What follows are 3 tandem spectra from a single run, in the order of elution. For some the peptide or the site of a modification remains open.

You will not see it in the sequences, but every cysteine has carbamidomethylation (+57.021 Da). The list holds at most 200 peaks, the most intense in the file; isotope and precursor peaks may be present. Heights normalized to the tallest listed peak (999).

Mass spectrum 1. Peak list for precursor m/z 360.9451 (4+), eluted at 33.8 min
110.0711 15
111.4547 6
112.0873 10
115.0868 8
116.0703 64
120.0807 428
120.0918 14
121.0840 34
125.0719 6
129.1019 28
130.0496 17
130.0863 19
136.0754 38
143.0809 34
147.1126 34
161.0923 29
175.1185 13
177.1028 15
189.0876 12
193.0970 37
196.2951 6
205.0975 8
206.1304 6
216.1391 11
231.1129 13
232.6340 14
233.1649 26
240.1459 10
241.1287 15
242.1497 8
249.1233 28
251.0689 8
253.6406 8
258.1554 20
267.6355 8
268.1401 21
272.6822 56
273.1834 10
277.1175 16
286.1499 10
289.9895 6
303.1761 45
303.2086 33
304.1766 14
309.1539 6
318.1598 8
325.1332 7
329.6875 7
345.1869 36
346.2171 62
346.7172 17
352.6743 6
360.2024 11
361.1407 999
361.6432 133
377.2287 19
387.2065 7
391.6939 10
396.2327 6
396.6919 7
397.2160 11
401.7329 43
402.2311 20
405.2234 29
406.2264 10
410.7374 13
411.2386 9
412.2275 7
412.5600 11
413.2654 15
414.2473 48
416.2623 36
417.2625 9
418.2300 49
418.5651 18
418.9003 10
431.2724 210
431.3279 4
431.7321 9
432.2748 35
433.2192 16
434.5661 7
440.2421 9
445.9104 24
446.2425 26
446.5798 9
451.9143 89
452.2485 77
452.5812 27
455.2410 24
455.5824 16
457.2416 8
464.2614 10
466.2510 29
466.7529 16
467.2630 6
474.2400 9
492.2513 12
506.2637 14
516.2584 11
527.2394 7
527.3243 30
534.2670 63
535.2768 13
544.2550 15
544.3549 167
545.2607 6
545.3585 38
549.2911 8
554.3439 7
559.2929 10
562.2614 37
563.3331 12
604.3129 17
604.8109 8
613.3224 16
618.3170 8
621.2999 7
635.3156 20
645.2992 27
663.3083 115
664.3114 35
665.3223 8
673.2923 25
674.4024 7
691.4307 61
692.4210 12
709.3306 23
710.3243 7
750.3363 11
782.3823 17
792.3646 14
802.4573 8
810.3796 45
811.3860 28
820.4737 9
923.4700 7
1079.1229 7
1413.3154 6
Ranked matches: {"STRFEEFLQRK": "secure"}
Elemental formula: C64H101N19O19; Theoretical neutral mass: 1439.7521 Da; Bond coverage: 10 of 10; Precursor neutral mass: 1439.751 Da; Residues the ladder does not order: none
What each peak is:
112.0873  imm. R-NH3
120.0807  imm. F
121.0840  imm. F isotope
129.1019  y1-H2O
130.0863  y1-NH3
147.1126  y1
161.0923  a2
189.0876  b2
216.1391  y3++
240.1459  internal TR-H2O
242.1497  internal LQ
249.1233  internal FE-CO
258.1554  internal TR
272.6822  y4++
273.1834  y4++ isotope
277.1175  internal FE
303.2086  y2
304.1766  internal RF
345.1869  b3
346.2171  y5++
346.7172  y5++ isotope
401.7329  y6-H2O++
402.2311  y6-H2O++ isotope
405.2234  internal TRF
406.2264  internal TRF isotope
410.7374  y6++
411.2386  y6++ isotope
414.2473  y3-NH3
418.2300  y9+++
418.5651  y9+++ isotope
418.9003  y9+++ 2nd isotope
431.2724  y3
432.2748  y3 isotope
433.2192  internal RFE
451.9143  y10+++
452.2485  y10+++ isotope
452.5812  y10+++ 2nd isotope
464.2614  a4
466.2510  y7-H2O++
466.7529  y7-H2O++ isotope
474.2400  b4-H2O
492.2513  b4
527.3243  y4-NH3
534.2670  internal TRFE
544.3549  y4
545.3585  y4 isotope
562.2614  internal RFEE
621.2999  b5
674.4024  y5-NH3
691.4307  y5
750.3363  b6
802.4573  y6-H2O
820.4737  y6

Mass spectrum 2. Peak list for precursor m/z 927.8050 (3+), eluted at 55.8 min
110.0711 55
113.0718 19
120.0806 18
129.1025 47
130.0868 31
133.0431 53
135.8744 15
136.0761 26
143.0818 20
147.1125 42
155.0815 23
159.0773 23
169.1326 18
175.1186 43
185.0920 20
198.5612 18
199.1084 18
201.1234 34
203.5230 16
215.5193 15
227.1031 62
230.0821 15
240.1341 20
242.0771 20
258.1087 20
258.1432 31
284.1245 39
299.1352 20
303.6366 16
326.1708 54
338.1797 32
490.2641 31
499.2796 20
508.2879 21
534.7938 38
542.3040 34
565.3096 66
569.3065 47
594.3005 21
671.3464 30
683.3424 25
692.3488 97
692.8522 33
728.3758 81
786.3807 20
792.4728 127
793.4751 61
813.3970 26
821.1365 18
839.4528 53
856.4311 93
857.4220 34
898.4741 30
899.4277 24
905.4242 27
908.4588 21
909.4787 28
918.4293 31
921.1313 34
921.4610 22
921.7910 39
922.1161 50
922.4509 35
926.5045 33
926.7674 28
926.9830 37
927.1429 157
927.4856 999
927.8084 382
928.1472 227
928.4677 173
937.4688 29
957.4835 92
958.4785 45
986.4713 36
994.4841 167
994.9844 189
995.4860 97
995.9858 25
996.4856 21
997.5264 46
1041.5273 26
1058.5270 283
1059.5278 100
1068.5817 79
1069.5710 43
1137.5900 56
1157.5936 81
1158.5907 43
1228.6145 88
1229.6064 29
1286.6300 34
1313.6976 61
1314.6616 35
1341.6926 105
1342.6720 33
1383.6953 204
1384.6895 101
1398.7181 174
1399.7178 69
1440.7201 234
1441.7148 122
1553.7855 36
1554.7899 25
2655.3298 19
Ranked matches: {"GLSRQPSLSAACLGPEVTTQYGGLYR": "secure"}
Elemental formula: C120H193N35O39S; Theoretical neutral mass: 2780.3916 Da; Bond coverage: 17 of 25; Taxon: Mus musculus; Precursor neutral mass: 2780.393 Da; Residues the ladder does not order: G1-S3, R4-Q5, P6-A10, G23-L24
What each peak is:
133.0431  imm. C(cam)
136.0761  imm. Y
143.0818  internal AA
155.0815  internal GP
159.0773  internal SA
175.1186  y1
185.0920  internal PS
199.1084  internal PE-CO
201.1234  internal LS
227.1031  internal PE
240.1341  b3-H2O
258.1432  b3
284.1245  internal GPE
326.1708  internal PEV
338.1797  y2
490.2641  b10-H2O++
499.2796  b10++
508.2879  y4
534.7938  b11++
542.3040  b5
565.3096  y5
671.3464  b13++
683.3424  y12-H2O++
692.3488  y12++
692.8522  y12++ isotope
728.3758  y6
856.4311  y7
857.4220  y15++
909.4787  b9-NH3
927.8084  prec+++
928.1472  prec+++ isotope
957.4835  y8
958.4785  y8 isotope
997.5264  b10
1058.5270  y9
1059.5278  y9 isotope
1068.5817  b11
1157.5936  y10
1158.5907  y10 isotope
1228.6145  b12
1286.6300  y11
1313.6976  a13
1341.6926  b13
1383.6953  y12
1384.6895  y12 isotope
1398.7181  b14
1399.7178  b14 isotope
1440.7201  y13
1441.7148  y13 isotope
1553.7855  y14
1554.7899  y14 isotope

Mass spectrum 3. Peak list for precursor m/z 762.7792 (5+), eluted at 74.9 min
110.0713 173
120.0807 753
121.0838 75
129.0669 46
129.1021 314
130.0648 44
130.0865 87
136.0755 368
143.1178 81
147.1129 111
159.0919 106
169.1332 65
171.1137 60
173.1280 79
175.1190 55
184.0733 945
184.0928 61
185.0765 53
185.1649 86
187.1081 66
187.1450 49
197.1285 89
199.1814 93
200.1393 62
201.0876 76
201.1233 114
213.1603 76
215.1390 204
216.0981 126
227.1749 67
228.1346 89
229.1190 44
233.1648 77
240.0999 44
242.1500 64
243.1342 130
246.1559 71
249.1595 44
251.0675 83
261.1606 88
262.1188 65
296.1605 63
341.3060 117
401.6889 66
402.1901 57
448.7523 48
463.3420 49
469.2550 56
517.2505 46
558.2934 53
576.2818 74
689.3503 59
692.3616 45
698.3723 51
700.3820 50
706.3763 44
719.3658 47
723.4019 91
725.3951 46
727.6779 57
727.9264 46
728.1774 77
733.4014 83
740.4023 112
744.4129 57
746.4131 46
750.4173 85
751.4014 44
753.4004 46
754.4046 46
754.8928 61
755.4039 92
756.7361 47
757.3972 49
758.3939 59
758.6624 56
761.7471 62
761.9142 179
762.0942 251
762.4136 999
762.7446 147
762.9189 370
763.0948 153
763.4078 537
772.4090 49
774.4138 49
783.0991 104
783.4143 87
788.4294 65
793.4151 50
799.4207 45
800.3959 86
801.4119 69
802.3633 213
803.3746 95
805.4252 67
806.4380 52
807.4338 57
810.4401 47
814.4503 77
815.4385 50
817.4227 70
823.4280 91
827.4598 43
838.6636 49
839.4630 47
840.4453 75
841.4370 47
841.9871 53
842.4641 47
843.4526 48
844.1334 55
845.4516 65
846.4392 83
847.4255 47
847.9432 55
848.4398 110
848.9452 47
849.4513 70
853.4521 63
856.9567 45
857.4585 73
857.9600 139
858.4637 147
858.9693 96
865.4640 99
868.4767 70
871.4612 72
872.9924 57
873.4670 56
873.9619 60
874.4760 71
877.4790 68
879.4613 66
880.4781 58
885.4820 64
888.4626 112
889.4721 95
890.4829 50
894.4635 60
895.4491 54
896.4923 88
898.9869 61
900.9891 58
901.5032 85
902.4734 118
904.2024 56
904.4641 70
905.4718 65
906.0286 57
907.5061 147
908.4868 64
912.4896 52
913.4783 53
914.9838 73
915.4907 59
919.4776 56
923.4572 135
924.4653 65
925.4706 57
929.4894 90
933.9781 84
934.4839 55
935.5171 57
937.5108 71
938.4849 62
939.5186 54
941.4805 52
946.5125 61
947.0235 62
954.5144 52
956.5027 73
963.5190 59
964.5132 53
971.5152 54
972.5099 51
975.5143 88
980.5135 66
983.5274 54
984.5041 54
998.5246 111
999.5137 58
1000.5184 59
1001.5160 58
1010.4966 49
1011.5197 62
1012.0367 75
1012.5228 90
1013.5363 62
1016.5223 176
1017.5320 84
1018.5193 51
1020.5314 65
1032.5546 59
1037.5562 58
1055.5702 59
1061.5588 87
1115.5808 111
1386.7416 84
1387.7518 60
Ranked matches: {"EIAESSM[Oxidation]FNLLEMDIEQVSQLSALVQAQLEYHK": "uncertain", "EIAESSMFNLLEM[Oxidation]DIEQVSQLSALVQAQLEYHK": "uncertain"}
Too few site-determining ions to place the modification firmly.
Precursor neutral mass: 3808.860 Da
What each peak is (top candidate):
110.0713  imm. H
120.0807  imm. F
121.0838  imm. F isotope
129.1021  y1-H2O
130.0865  y1-NH3
136.0755  imm. Y
147.1129  y1
215.1390  a2
243.1342  b2
296.1605  b3-H2O
558.2934  y9++
576.2818  y4
689.3503  y5
750.4173  y13++
799.4207  y6-H2O
800.3959  y6-NH3
814.4503  y14++
817.4227  y6
857.9600  y15++
858.4637  y15++ isotope
858.9693  y15++ 2nd isotope
888.4626  y7
889.4721  y7 isotope
890.4829  y7 2nd isotope
898.9869  y16-NH3++
907.5061  y16++
971.5152  y17++
998.5246  y8-H2O
1016.5223  y8
1017.5320  y8 isotope
1115.5808  y9
1386.7416  y12
1387.7518  y12 isotope

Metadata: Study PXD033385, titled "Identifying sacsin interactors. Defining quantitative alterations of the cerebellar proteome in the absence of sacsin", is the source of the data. Species in the dataset: Homo sapiens and Mus musculus. The study asks what sacsin, the protein lost in the neurodegenerative ataxia ARSACS, does in neurons. Endogenous sacsin was immunoprecipitated from SH-SY5Y cells differentiated into neurons, with SACS knockout cells as the negative control, to find its interactors. Label-free proteomics compared cerebella of 5-month-old Sacs knockout and wild-type mice (3 each, each injected twice). Proteolysis was carried out with trypsin. Frag. method: HCD.